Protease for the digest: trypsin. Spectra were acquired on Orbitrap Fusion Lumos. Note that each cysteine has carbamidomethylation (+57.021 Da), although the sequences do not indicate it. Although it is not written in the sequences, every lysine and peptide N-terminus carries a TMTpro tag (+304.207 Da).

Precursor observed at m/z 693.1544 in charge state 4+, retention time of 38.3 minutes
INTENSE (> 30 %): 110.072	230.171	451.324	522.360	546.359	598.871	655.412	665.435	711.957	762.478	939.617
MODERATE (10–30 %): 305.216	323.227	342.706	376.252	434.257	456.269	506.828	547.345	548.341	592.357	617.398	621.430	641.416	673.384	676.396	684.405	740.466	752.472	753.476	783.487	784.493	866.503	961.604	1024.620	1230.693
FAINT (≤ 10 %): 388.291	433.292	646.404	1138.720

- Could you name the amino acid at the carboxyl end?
  The residue is lysine (K).

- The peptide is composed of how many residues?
  Residue count: 17.

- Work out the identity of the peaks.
  y1: 451.324
y2: 522.360
y3: 621.430
y4: 752.472
y5: 866.503
b1: 376.252
b3 2+: 433.292
b4 2+: 506.828
b6 2+: 598.871
b7 2+: 655.412
b8 2+: 711.957
b9 2+: 762.478
b11 3+: 592.357
b13 3+: 673.384
b7-H2O 2+: 646.404
b9-H2O 2+: 753.476
immonium H: 110.072
cleaved tag: 305.216

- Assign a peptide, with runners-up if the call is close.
  AGKFPSLLTHNENMVAK, probability 99%

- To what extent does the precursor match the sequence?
  The theoretical value, m/z 693.1530, yields a relative error of +2.0 ppm.

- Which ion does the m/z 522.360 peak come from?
  The ion observed at m/z 522.360 is y2. It represents the last 2 residues (AK), charge 1+.